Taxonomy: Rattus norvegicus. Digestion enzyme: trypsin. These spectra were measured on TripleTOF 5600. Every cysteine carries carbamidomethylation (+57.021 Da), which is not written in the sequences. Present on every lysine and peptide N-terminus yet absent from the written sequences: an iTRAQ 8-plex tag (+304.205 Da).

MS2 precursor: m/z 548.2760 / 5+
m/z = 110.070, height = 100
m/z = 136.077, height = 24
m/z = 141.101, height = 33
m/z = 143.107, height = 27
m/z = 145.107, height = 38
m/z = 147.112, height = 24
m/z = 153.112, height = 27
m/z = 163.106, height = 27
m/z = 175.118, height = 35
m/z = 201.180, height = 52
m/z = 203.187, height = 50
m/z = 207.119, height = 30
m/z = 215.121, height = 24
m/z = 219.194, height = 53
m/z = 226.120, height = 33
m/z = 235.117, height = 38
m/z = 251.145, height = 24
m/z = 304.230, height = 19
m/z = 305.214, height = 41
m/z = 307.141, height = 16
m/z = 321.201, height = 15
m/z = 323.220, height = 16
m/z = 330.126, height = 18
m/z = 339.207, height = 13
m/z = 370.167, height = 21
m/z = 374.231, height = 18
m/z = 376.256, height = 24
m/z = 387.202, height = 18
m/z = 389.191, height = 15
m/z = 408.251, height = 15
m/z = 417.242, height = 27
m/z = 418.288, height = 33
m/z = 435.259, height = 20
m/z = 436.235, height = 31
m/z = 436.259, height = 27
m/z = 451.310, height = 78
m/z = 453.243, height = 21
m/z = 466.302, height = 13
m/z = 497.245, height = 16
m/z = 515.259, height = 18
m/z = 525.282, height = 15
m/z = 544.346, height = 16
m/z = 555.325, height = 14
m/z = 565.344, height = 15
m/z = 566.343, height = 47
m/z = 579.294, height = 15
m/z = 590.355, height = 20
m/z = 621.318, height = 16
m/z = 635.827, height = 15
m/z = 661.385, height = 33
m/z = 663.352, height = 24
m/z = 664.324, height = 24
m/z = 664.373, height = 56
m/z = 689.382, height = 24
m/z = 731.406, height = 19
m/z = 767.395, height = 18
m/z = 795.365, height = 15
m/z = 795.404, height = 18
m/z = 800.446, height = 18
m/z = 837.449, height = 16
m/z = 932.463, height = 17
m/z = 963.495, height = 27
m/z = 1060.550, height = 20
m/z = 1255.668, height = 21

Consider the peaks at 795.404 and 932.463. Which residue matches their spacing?
The peaks are 137.059 apart, matching histidine (H) with residue mass 137.059.

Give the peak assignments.
- 175.118: y1
- 387.202: y3
- 515.259: y4
- 963.495: y8
- 1060.550: y9
- 436.259: b1
- 664.373: b3
- 795.404: b4
- 932.463: b5
- 579.294: b7(2+)
- 635.827: b8(2+)
- 370.167: y3-17
- 497.245: y4-18
- 408.251: a1
- 389.191: int(HGPP)
- 453.243: int(PQLN)
- 110.070: immonium H
- 305.214: tag ion

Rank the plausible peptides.
MIDMHPQLNVHGPPHTLQPDR [0.99]